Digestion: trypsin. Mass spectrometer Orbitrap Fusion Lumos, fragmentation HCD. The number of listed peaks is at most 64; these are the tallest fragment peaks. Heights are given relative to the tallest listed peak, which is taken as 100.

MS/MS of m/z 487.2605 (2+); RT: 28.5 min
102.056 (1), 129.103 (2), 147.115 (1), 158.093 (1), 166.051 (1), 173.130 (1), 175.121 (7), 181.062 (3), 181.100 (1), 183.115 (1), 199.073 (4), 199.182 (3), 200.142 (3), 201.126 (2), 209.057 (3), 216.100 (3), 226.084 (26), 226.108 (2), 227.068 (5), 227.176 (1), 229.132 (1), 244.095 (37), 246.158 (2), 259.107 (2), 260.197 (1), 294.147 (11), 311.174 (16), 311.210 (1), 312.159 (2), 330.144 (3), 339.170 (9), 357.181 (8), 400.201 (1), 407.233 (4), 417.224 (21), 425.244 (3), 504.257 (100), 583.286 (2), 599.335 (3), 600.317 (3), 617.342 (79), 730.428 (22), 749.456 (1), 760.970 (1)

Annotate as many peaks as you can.
102.056 [a1], 158.093 [y1-NH3], 173.130 [int(IS-CO)], 175.121 [y1], 183.115 [int(IS-H2O)], 199.182 [int(II-CO)], 201.126 [int(IS)], 216.100 [a2], 226.084 [b2-H2O], 227.068 [b2-NH3], 227.176 [int(II)], 229.132 [y2-NH3], 244.095 [b2], 246.158 [y2], 259.107 [int(SGN)], 330.144 [int(SGNA)], 339.170 [b3-H2O], 357.181 [b3], 400.201 [y4-NH3], 417.224 [y4], 504.257 [y5], 599.335 [y6-H2O], 600.317 [y6-NH3], 617.342 [y6], 730.428 [y7]

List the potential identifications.
ENIISGNAR
Assignment confidence: confident, 99%
Lower-ranked matches: none

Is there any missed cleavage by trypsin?
The peptide contains none.